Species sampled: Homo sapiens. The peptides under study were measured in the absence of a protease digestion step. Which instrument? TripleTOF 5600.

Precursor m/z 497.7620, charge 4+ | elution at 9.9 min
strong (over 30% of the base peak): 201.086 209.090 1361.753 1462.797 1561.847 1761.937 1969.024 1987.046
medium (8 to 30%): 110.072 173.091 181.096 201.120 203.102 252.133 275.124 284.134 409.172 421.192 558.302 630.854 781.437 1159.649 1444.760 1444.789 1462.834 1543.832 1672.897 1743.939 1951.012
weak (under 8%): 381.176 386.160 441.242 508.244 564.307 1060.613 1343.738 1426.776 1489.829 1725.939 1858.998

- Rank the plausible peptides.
  EPAEVTTTVLVRRDHHGA (99%)

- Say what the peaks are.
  {"y3": 284.13, "y4": 421.19, "y10": 1159.65, "y11^2+": 630.85, "y12": 1361.75, "y13": 1462.80, "y14": 1561.85, "y14^2+": 781.44, "y15^3+": 564.31, "y16": 1761.94, "y16^4+": 441.24, "y17": 1859.00, "y12-H2O": 1343.74, "y13-H2O": 1444.79, "y14-H2O": 1543.83, "y15-H2O": 1672.90, "y16-H2O": 1743.94, "b2-H2O": 209.09, "b4-H2O": 409.17, "b5-H2O": 508.24, "int. AE-CO": 173.09, "int. AE": 201.09, "int. VT": 201.12, "int. TT": 203.10, "int. HH": 275.12, "imm(H)": 110.07}